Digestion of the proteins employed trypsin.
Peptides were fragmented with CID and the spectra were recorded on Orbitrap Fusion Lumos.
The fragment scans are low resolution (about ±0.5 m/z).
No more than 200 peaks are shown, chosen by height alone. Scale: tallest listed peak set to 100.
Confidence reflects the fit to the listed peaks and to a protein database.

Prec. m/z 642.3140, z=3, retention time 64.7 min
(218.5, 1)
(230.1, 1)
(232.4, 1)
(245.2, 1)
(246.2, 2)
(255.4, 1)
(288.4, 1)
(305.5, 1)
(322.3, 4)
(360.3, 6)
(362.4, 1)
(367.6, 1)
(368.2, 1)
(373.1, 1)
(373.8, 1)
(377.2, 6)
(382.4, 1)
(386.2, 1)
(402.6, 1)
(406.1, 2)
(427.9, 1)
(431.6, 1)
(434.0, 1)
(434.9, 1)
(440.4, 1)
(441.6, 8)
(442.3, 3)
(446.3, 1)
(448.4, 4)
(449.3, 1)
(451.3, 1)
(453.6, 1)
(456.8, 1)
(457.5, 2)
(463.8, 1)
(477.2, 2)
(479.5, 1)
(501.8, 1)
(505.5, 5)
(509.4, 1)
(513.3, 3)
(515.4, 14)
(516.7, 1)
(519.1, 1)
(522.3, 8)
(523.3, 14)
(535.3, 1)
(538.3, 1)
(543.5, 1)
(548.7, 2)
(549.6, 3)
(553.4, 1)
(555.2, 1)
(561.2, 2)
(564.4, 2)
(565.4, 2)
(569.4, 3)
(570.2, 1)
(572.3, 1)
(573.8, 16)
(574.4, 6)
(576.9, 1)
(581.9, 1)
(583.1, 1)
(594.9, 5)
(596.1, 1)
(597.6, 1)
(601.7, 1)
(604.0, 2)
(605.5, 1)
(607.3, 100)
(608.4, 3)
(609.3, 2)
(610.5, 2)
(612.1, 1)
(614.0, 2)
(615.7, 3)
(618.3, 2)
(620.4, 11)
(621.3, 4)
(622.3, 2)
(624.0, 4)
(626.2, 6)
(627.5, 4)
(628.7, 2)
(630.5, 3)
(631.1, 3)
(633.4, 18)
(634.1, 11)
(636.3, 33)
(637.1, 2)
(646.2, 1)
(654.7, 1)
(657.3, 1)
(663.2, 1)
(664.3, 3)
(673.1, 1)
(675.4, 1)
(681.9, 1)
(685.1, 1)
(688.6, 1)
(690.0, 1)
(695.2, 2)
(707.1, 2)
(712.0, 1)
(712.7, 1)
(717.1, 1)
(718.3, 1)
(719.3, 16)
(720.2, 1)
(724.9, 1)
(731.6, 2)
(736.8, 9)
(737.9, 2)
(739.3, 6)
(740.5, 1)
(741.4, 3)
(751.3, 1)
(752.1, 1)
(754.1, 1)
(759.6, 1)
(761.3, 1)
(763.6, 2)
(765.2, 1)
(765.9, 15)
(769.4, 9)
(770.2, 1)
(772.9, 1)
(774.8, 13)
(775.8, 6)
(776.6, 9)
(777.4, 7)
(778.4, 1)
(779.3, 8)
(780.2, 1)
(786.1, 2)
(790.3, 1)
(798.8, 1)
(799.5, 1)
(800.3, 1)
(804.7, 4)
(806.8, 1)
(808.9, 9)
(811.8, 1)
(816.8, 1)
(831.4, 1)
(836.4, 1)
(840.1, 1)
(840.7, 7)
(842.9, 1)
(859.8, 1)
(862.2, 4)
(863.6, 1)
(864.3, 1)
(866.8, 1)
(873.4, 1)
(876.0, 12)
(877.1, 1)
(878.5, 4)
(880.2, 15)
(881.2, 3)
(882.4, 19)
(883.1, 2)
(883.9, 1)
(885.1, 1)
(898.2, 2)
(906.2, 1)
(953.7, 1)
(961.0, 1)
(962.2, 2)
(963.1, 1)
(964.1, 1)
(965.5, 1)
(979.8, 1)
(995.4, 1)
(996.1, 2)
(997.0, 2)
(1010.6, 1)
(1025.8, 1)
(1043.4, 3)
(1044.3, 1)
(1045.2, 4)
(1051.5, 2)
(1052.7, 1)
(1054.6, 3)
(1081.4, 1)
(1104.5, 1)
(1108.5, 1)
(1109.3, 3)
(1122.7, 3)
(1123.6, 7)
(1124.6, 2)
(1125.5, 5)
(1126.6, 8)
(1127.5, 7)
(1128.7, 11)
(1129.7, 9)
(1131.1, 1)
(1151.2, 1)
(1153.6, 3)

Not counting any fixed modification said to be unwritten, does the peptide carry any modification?
Yes, the peptide is modified: a TMTpro tag on the N-terminus.

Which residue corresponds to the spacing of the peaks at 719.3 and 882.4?
The observed gap, 163.1, agrees with the residue mass of tyrosine (Y), 163.1.

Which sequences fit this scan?
[TMTpro]-TEALYYTDDTAMAR
Confidence: 0.99
Could also be: nothing close

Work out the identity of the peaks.
y2	246.2
y3	377.2
y9++	522.3
b6++	523.3
b7++	573.8
p-H2O+++	636.3
y6	664.3
b4	719.3
b4 M+1	720.2
b11-H2O++	765.9
b11++	774.8
y7	779.3
y7 M+1	780.2
b13++	876.0
y8	880.2
y8 M+1	881.2
b5	882.4
y9	1043.4
y9 M+1	1044.3